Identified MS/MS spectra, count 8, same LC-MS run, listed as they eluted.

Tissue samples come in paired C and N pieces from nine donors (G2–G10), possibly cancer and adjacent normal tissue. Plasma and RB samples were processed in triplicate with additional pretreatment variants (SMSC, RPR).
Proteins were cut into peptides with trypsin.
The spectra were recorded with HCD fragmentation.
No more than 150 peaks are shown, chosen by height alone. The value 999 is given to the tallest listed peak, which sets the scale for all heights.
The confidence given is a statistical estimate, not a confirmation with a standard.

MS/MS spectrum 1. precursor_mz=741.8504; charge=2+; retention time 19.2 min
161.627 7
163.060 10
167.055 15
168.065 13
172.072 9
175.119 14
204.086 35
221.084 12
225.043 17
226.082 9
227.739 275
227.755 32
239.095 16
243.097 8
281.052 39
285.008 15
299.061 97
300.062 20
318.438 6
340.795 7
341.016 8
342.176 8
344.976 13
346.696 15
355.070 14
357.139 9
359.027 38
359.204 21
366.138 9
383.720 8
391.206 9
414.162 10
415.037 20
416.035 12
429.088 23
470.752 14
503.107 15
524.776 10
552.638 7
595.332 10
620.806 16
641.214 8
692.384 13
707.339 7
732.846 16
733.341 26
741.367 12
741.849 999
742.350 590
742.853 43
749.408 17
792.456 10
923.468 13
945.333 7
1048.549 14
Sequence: [Acetyl]-AENGESSGPPRPSR
Confidence in the match: 0.99
Bonds covered: 7 of 13
Ions assigned:
- y1, 175.119
- b2, 243.097
- y3-NH3, 342.176
- b3, 357.139
- y3, 359.204
- y7++, 383.720
- b4, 414.162
- y9++, 470.752
- y5-NH3, 595.332
- y12++, 620.806
- y6-NH3, 692.384
- prec-H2O++, 732.846
- prec-NH3++, 733.341
- prec++, 741.849
- prec++ M+1, 742.350
- prec++ M+2, 742.853
- y7-NH3, 749.408
- y9-NH3, 923.468

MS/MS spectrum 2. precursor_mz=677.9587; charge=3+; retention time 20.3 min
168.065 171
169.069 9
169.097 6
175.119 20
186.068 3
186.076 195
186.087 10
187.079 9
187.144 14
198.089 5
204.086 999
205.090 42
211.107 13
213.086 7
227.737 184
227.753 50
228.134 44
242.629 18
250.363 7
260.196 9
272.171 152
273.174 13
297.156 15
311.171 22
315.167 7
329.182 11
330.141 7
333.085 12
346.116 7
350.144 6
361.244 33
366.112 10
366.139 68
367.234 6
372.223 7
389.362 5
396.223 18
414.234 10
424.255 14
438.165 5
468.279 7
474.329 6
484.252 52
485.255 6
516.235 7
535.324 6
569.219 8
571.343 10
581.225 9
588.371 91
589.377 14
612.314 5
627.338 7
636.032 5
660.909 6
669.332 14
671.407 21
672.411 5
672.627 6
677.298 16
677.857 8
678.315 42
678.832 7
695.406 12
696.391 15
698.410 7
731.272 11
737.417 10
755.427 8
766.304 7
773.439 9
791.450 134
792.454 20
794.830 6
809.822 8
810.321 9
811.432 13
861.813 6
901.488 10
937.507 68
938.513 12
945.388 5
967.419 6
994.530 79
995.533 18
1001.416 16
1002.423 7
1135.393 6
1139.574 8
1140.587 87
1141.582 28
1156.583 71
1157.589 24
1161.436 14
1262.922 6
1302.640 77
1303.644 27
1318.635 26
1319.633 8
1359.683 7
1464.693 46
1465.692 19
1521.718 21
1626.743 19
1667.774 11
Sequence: VQSVAGNSQC[Carbamidomethyl]GDC[Carbamidomethyl]GQPDPR
Confidence in the match: 0.90
Bonds covered: 10 of 18
Ions assigned:
- y1, 175.119
- b2-NH3, 211.107
- b2, 228.134
- y4++, 242.629
- y2, 272.171
- y2 M+1, 273.174
- b3-H2O, 297.156
- b3, 315.167
- b4-H2O, 396.223
- b4, 414.234
- y4, 484.252
- y4 M+1, 485.255
- y10++, 581.225
- y5, 612.314
- y6, 669.332
- y15++, 809.822
- y15++ M+1, 810.321
- y9, 1001.416
- y9 M+1, 1002.423
- y10, 1161.436

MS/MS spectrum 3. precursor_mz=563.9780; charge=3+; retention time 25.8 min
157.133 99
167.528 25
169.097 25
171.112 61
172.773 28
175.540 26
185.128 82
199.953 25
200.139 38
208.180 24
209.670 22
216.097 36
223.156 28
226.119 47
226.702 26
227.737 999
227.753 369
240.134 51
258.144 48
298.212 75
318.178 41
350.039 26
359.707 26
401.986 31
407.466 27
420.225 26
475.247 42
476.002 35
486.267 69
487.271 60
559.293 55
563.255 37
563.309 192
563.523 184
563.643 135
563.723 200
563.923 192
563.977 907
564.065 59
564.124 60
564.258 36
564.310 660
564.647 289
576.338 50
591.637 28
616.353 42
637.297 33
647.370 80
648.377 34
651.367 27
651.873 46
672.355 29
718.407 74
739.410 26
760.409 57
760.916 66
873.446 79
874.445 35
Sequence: GLSMAKEGVVAAAEKTK
Confidence in the match: 0.90
Bonds covered: 7 of 16
Ions assigned:
- b2, 171.112
- b3-H2O, 240.134
- b3, 258.144
- y7++, 359.707
- prec+++, 563.977
- y5, 576.338
- y6, 647.370
- y6 M+1, 648.377
- y13++, 651.367
- y7, 718.407
- y15++, 760.409
- y15++ M+1, 760.916
- b9, 873.446
- b9 M+1, 874.445

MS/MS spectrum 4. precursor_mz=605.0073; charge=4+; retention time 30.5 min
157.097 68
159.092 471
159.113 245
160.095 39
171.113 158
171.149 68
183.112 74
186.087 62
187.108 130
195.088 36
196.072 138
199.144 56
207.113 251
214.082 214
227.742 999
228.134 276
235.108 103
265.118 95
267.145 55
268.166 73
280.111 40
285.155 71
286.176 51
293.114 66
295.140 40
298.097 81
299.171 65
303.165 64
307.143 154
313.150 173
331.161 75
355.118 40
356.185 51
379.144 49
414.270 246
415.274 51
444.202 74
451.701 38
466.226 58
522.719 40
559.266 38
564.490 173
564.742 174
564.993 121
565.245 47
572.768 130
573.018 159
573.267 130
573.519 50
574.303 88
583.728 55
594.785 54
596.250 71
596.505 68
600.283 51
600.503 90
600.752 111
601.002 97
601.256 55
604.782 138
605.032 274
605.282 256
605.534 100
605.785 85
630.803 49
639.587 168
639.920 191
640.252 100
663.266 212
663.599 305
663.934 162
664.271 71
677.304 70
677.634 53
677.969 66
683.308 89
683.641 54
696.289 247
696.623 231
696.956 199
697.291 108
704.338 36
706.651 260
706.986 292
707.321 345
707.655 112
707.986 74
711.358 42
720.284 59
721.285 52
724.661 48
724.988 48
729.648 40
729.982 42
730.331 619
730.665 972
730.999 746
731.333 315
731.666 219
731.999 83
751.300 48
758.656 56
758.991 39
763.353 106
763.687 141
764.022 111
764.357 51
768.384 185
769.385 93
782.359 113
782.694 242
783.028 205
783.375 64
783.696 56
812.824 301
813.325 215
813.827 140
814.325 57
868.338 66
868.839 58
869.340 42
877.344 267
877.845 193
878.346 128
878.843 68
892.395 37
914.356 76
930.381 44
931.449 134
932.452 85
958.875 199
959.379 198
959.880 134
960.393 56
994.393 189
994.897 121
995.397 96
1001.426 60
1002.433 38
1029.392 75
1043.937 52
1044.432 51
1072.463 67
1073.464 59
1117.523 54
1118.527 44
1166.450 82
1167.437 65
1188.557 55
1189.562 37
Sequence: GSSVVAYEGQSWHDYC[Carbamidomethyl]FHC[Carbamidomethyl]K
Confidence in the match: 0.99
Bonds covered: 12 of 19
Ions assigned:
- Imm-W, 159.092
- Imm-W M+1, 160.095
- b3-H2O, 214.082
- int. SVV-H2O, 268.166
- int. SVV, 286.176
- a4, 303.165
- y2, 307.143
- b4-H2O, 313.150
- b4, 331.161
- y3, 444.202
- y8++, 583.728
- prec-H2O++++, 600.503
- prec-NH3++++, 600.752
- prec-NH3++++ M+1, 601.002
- prec-NH3++++ M+2, 601.256
- y14+++, 639.587
- y14+++ M+1, 639.920
- y14+++ M+2, 640.252
- y15+++, 663.266
- y15+++ M+1, 663.599
- y15+++ M+2, 663.934
- y15+++ M+3, 664.271
- y16+++, 696.289
- y16+++ M+1, 696.623
- y16+++ M+2, 696.956
- y16+++ M+3, 697.291
- y10++, 720.284
- y5, 751.300
- y12++, 812.824
- y12++ M+1, 813.325
- y12++ M+2, 813.827
- y12++ M+3, 814.325
- y13-H2O++, 868.338
- y13-H2O++ M+1, 868.839
- y13-H2O++ M+2, 869.340
- y13++, 877.344
- y13++ M+1, 877.845
- y13++ M+2, 878.346
- y13++ M+3, 878.843
- y6, 914.356
- y14++, 958.875
- y14++ M+1, 959.379
- y14++ M+2, 959.880
- y15++, 994.393
- y15++ M+1, 994.897
- y15++ M+2, 995.397
- y7, 1029.392
- y16++, 1043.937
- y16++ M+1, 1044.432
- y8, 1166.450

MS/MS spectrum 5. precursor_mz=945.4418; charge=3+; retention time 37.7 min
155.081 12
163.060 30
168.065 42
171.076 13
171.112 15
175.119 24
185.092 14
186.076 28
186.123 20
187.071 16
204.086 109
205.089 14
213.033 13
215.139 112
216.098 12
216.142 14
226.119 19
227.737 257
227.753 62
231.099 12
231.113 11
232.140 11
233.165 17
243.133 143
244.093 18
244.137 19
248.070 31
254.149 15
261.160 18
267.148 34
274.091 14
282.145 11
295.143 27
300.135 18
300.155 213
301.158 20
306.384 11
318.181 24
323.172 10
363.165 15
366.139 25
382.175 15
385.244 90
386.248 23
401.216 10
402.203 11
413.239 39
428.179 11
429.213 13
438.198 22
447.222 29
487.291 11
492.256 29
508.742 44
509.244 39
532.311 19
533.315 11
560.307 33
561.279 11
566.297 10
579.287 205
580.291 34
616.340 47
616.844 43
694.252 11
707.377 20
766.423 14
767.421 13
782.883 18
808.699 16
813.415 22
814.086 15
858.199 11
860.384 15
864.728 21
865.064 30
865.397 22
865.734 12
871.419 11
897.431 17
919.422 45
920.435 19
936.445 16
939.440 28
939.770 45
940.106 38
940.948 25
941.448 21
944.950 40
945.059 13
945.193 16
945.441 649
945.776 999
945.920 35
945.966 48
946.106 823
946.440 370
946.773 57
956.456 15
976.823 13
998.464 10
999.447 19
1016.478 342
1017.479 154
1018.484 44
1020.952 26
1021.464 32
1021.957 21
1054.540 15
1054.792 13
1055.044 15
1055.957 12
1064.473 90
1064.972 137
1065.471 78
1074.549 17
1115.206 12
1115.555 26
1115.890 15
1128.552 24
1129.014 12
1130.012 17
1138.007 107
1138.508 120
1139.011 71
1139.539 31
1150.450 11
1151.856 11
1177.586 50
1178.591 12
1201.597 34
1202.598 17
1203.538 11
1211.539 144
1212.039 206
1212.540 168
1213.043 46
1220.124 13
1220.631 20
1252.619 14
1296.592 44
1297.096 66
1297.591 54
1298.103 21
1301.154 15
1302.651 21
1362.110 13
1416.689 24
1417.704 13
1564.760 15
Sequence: LEGIFFSC[Carbamidomethyl]STEFNTGKPPQDSPYGR
Confidence in the match: 0.99
Bonds covered: 17 of 24
Ions assigned:
- int. GI, 171.112
- y1, 175.119
- int. SP, 185.092
- int. GK, 186.123
- int. EG, 187.071
- a2, 215.139
- int. NT, 216.098
- a2 M+1, 216.142
- int. PQ, 226.119
- int. TE, 231.099
- y2, 232.140
- int. IF-CO, 233.165
- b2, 243.133
- int. QD, 244.093
- b2 M+1, 244.137
- int. SC[Carbamidomethyl], 248.070
- int. IF, 261.160
- int. FF-CO, 267.148
- b3-H2O, 282.145
- int. FF, 295.143
- b3, 300.155
- b3 M+1, 301.158
- int. GIF, 318.181
- int. PPQ, 323.172
- int. FNT, 363.165
- int. FFS, 382.175
- a4, 385.244
- a4 M+1, 386.248
- int. NTGK, 401.216
- b4, 413.239
- int. PQDS, 428.179
- int. PPQD, 438.198
- int. EGIF, 447.222
- y4, 492.256
- y9++, 508.742
- y9++ M+1, 509.244
- a5, 532.311
- a5 M+1, 533.315
- b5, 560.307
- y5-H2O, 561.279
- y5, 579.287
- y5 M+1, 580.291
- b6, 707.377
- y23+++, 864.728
- y23+++ M+1, 865.064
- y23+++ M+2, 865.397
- y23+++ M+3, 865.734
- y16++, 897.431
- y8, 919.422
- prec-H2O+++, 939.440
- prec-H2O+++ M+1, 939.770
- prec-H2O+++ M+2, 940.106
- y17++, 940.948
- y17++ M+1, 941.448
- prec+++, 945.441
- prec+++ M+1, 945.776
- prec+++ M+2, 946.106
- prec+++ M+3, 946.440
- y9-H2O, 998.464
- y9-NH3, 999.447
- y9, 1016.478
- y9 M+1, 1017.479
- y9 M+2, 1018.484
- y18++, 1020.952
- y19-NH3++, 1055.957
- y19++, 1064.473
- y19++ M+1, 1064.972
- y19++ M+2, 1065.471
- y20++, 1138.007
- y20++ M+1, 1138.508
- y20++ M+2, 1139.011
- y11, 1201.597
- y11 M+1, 1202.598
- y21++, 1211.539
- y21++ M+1, 1212.039
- y21++ M+2, 1212.540
- y21++ M+3, 1213.043
- y23++, 1296.592
- y23++ M+1, 1297.096
- y23++ M+2, 1297.591
- y23++ M+3, 1298.103
- y12, 1302.651
- y13, 1416.689
- y13 M+1, 1417.704

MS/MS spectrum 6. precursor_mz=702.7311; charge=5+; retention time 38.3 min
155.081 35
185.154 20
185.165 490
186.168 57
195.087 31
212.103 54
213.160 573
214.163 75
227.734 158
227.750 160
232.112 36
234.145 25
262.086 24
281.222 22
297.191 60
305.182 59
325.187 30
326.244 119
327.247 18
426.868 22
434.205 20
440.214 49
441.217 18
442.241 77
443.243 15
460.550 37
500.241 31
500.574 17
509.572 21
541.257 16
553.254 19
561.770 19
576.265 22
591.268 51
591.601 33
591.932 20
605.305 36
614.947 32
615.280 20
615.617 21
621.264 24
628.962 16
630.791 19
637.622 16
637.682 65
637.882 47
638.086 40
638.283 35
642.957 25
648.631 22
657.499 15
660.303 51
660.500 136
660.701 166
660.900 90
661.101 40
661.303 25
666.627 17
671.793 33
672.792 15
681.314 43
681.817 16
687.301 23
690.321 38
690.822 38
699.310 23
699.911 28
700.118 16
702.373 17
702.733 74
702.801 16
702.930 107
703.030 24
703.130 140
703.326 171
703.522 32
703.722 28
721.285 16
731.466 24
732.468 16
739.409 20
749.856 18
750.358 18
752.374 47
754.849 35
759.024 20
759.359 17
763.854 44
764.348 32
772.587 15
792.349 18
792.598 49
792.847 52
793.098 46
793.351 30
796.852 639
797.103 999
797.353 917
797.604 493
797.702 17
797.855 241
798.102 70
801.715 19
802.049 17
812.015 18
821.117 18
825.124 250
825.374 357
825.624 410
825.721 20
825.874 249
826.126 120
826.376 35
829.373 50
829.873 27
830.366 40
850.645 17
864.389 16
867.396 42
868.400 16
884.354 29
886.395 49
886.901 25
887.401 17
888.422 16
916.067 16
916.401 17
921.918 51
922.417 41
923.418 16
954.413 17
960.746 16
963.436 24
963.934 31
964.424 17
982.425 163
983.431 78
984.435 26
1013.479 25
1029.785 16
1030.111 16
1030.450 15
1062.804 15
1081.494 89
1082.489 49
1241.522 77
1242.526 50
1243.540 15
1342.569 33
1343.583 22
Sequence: LVIPGGIDTSTHFHQTFMNATC[Carbamidomethyl]VDDFYHGTK
Confidence in the match: 0.90
Bonds covered: 12 of 30
Ions assigned:
- a2, 185.165
- a2 M+1, 186.168
- int. PGG, 212.103
- b2, 213.160
- b2 M+1, 214.163
- y3, 305.182
- int. IPGG, 325.187
- b3, 326.244
- b3 M+1, 327.247
- y7++, 434.205
- int. PGGID, 440.214
- int. PGGID M+1, 441.217
- y4, 442.241
- y4 M+1, 443.243
- y9++, 541.257
- y5, 605.305
- y10++, 621.264
- y28^5, 637.682
- y28^5 M+1, 637.882
- y28^5 M+2, 638.086
- y28^5 M+3, 638.283
- y29^5, 660.303
- y29^5 M+1, 660.500
- y29^5 M+2, 660.701
- y29^5 M+3, 660.900
- y11++, 671.793
- prec^5, 702.733
- prec^5 M+1, 702.930
- prec^5 M+2, 703.130
- prec^5 M+3, 703.326
- y6, 752.374
- y7, 867.396
- y7 M+1, 868.400
- y8-H2O, 964.424
- y8, 982.425
- y8 M+1, 983.431
- y8 M+2, 984.435
- y27+++, 1029.785
- y27+++ M+1, 1030.111
- y27+++ M+2, 1030.450
- y9, 1081.494
- y9 M+1, 1082.489
- y10, 1241.522
- y10 M+1, 1242.526
- y10 M+2, 1243.540
- y11, 1342.569
- y11 M+1, 1343.583

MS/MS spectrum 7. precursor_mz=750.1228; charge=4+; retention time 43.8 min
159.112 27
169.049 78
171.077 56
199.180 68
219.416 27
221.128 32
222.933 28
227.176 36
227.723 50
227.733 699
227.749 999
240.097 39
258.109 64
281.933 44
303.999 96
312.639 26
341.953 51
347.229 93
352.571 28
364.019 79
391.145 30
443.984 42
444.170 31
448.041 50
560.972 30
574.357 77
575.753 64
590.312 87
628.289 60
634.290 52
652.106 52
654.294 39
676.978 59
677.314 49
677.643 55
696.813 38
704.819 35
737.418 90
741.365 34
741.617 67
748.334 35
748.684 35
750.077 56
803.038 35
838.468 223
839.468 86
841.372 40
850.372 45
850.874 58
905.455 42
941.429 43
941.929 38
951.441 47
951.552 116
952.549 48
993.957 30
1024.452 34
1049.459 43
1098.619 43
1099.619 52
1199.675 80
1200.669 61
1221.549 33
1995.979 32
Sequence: QELEQHSVDTASTSDAVTFITYVQSLK
Confidence in the match: 0.90
Bonds covered: 10 of 26
Ions assigned:
- b2-H2O, 240.097
- b2, 258.109
- y3, 347.229
- int. STSD, 391.145
- y5, 574.357
- b10-NH3++, 575.753
- b5, 628.289
- b12-H2O++, 654.294
- b13-H2O++, 704.819
- y6, 737.418
- b6-NH3, 748.334
- y7, 838.468
- y7 M+1, 839.468
- b16-H2O++, 841.372
- b16++, 850.372
- b16++ M+1, 850.874
- b18-H2O++, 941.429
- b18-H2O++ M+1, 941.929
- y8, 951.552
- y8 M+1, 952.549
- b9-NH3, 1049.459
- y9, 1098.619
- y9 M+1, 1099.619
- y10, 1199.675
- y10 M+1, 1200.669
- b11-NH3, 1221.549

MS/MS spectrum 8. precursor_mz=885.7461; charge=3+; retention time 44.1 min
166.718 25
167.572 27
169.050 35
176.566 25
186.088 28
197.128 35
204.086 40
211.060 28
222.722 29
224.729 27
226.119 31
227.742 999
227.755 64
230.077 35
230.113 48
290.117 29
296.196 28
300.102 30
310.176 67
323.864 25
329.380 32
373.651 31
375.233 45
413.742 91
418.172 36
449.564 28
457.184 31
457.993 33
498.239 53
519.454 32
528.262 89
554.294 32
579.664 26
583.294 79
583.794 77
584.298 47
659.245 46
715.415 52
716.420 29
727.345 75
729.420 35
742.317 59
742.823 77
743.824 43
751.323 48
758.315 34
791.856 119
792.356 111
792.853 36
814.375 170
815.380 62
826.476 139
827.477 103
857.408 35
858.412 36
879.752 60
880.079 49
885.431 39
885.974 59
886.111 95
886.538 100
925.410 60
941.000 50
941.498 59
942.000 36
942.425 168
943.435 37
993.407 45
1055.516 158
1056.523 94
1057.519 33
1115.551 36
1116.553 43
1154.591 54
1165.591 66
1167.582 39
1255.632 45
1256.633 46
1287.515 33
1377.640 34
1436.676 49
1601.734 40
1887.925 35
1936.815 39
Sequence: SAMGAGFC[Carbamidomethyl]YINDLTVIQSTQGMYK
Confidence in the match: 0.90
Bonds covered: 11 of 23
Ions assigned:
- int. GAG, 186.088
- b3, 290.117
- y2, 310.176
- b5, 418.172
- b6-H2O, 457.184
- y4, 498.239
- y9++, 528.262
- y6, 727.345
- y7, 814.375
- y7 M+1, 815.380
- prec-H2O+++, 879.752
- prec-H2O+++ M+1, 880.079
- y8-NH3, 925.410
- y8, 942.425
- y8 M+1, 943.435
- y9, 1055.516
- y9 M+1, 1056.523
- y9 M+2, 1057.519
- y10, 1154.591
- y11, 1255.632
- y11 M+1, 1256.633
- b12, 1287.515